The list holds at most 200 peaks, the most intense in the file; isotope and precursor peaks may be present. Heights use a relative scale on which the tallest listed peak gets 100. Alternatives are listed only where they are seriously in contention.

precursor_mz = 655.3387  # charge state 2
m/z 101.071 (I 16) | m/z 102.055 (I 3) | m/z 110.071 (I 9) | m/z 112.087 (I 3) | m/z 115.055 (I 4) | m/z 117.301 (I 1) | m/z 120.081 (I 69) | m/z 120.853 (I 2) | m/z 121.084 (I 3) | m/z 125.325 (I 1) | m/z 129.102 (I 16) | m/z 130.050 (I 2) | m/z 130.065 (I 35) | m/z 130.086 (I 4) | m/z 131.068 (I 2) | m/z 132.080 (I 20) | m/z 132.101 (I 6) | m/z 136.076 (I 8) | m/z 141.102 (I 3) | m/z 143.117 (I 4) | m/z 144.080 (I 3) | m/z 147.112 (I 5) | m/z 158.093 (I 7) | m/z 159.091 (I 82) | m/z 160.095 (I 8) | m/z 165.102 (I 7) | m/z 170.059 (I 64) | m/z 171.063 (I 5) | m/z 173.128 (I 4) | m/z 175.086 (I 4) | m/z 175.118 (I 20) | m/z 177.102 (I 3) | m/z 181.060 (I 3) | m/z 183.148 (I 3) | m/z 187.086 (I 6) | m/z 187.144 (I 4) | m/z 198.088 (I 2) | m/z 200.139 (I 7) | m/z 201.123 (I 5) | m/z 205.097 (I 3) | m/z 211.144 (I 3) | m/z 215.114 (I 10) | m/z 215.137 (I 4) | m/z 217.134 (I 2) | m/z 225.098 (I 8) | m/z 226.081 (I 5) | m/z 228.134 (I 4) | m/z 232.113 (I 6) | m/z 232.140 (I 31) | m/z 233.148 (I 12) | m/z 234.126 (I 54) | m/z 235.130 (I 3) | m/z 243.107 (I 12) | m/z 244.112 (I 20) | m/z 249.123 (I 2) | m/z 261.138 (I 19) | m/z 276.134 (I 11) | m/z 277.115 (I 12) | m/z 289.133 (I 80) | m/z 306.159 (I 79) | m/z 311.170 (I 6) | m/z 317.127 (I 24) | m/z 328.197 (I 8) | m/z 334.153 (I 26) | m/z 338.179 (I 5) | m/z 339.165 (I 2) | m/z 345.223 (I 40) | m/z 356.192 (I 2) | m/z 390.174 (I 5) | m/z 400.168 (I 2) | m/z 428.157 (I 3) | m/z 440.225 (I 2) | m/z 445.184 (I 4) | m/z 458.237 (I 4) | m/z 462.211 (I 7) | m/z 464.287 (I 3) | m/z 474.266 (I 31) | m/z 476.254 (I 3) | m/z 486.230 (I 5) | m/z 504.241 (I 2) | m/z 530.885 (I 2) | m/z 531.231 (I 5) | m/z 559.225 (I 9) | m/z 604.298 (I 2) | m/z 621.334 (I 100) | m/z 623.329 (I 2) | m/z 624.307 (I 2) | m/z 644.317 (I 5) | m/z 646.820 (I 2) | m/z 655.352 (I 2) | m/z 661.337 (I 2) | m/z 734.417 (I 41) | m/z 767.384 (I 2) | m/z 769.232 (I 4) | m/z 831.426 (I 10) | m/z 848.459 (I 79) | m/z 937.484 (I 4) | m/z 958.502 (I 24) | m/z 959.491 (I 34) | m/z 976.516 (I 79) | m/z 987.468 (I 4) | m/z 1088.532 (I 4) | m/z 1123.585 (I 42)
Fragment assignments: nothing assigned
Assignment: no confident match
Observed mass: 1308.663 Da

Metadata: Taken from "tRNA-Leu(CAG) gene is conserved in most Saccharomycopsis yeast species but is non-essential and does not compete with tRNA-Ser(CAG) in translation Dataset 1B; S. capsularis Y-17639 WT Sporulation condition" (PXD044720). The sample was prepared from Saccharomycopsis capsularis. Conditions of this sample: strain: Y-17639; genotype: wild type; material: cells; medium: YM agar; time: 24 days; condition: sporulation. Cleavage enzyme: trypsin. Instrument | Q Exactive. The software merged each recognised isotope cluster into one peak at charge 1.